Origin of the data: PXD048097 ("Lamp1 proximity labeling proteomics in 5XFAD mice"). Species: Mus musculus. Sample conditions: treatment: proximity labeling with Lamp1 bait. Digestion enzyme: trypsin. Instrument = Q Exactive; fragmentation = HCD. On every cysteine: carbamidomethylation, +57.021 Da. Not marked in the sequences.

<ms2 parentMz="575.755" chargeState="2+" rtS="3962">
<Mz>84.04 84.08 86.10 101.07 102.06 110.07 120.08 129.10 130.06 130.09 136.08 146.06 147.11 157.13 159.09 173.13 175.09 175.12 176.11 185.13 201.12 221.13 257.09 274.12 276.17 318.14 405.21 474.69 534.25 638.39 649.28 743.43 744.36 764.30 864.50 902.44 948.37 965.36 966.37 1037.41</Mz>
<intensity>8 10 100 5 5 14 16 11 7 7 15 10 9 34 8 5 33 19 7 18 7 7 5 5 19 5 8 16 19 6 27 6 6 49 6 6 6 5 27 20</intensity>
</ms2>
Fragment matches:
  175.12 y(1)
  276.17 y(2)
  405.21 y(3)
  534.25 y(4)
  649.28 y(5)
  764.30 y(6)
  966.37 y(7)
  1037.41 y(8)
  185.13 b(2)
  948.37 y(7)-H2O
  474.69 y(7)-H2O 2+
  157.13 a(2)
  274.12 int AW[+15.9949]
  84.04 immonium E-H2O
  86.10 immonium L/I
  102.06 immonium E
  159.09 immonium W
Rank 1: IAW[+15.9949]DDEETR, probable
Calculated mass: 1149.4938 Da
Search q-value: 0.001
Protein's organism: Mus musculus
Precursor neutral mass: 1149.495 Da